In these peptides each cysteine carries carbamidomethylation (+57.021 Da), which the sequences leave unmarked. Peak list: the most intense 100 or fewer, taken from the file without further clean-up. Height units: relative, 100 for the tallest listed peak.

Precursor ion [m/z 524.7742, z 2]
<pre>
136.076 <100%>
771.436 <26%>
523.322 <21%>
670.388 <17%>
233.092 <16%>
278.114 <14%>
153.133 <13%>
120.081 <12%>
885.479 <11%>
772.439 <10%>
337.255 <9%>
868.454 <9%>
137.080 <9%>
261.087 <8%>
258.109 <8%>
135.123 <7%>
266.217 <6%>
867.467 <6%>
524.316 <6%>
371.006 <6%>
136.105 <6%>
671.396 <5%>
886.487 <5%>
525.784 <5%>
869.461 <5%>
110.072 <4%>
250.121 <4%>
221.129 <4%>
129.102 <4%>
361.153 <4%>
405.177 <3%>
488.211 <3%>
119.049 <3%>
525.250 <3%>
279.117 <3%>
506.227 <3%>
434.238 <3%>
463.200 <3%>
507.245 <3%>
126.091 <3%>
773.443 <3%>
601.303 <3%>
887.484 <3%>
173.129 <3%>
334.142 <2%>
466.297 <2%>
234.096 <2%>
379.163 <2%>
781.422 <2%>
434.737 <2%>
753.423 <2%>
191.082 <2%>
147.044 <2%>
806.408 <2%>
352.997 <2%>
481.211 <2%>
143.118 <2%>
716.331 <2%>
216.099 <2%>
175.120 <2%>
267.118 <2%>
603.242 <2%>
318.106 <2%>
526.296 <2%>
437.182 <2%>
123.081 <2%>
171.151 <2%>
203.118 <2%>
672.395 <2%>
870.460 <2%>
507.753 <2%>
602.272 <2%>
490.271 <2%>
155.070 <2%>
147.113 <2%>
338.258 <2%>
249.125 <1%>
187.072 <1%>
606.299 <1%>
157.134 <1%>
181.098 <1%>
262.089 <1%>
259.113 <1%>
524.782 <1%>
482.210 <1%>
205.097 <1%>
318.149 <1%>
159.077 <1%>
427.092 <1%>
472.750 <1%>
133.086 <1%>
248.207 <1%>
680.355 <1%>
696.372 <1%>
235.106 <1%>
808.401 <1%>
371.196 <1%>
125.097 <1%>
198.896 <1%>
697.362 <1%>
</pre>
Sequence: YNTFGEALK[+6.0201] (99%)
PTMs: a heavy SILAC label on K9; Formula: C42[13C]6H71N11O15; Calculated monoisotopic mass: 1047.5332 Da; Error: +0.6 ppm; Bond coverage: 7 of 8; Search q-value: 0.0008; Source protein: Carbonic anhydrase 3 (Ca3, P16015); Location: 127-135; Neutral mass: 1047.534 Da
Identified fragments:
| m/z | ion |
|---|---|
| 120.081 | F immonium |
| 135.123 | y1-H2O |
| 136.076 | Y immonium |
| 136.105 | y1-NH3 |
| 137.080 | Y immonium isotope |
| 153.133 | y1 |
| 159.077 | GE-CO internal |
| 187.072 | GE internal |
| 205.097 | FG internal |
| 216.099 | NT internal |
| 221.129 | TF-CO internal |
| 248.207 | y2-H2O |
| 249.125 | TF internal |
| 250.121 | a2 |
| 258.109 | GEA internal |
| 259.113 | GEA internal isotope |
| 261.087 | b2-NH3 |
| 262.089 | b2-NH3 isotope |
| 266.217 | y2 |
| 278.114 | b2 |
| 279.117 | b2 isotope |
| 334.142 | FGE internal |
| 337.255 | y3 |
| 338.258 | y3 isotope |
| 361.153 | b3-H2O |
| 371.196 | GEAL internal |
| 379.163 | b3 |
| 405.177 | FGEA internal |
| 434.238 | y8-H2O++ |
| 434.737 | y8-H2O++ isotope |
| 466.297 | y4 |
| 670.388 | y6 |
| 671.396 | y6 isotope |
| 672.395 | y6 2nd isotope |
| 753.423 | y7-H2O |
| 771.436 | y7 |
| 772.439 | y7 isotope |
| 773.443 | y7 2nd isotope |
| 867.467 | y8-H2O |
| 868.454 | y8-NH3 |
| 869.461 | y8-NH3 isotope |
| 870.460 | y8-NH3 2nd isotope |
| 885.479 | y8 |
| 886.487 | y8 isotope |
| 887.484 | y8 2nd isotope |

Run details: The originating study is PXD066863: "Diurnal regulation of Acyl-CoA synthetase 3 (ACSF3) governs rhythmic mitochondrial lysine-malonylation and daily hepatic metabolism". Organism of origin: Mus musculus. The sample: material: liver; genotype: Acsf3 knockdown (sh-Acsf3); time: 21 hour; extract: anti-malonyl-lysine antibody enrichment; spike-in: heavy SILAC liver reference mix. Digested with trypsin. Acquired on Orbitrap Exploris 480 with HCD.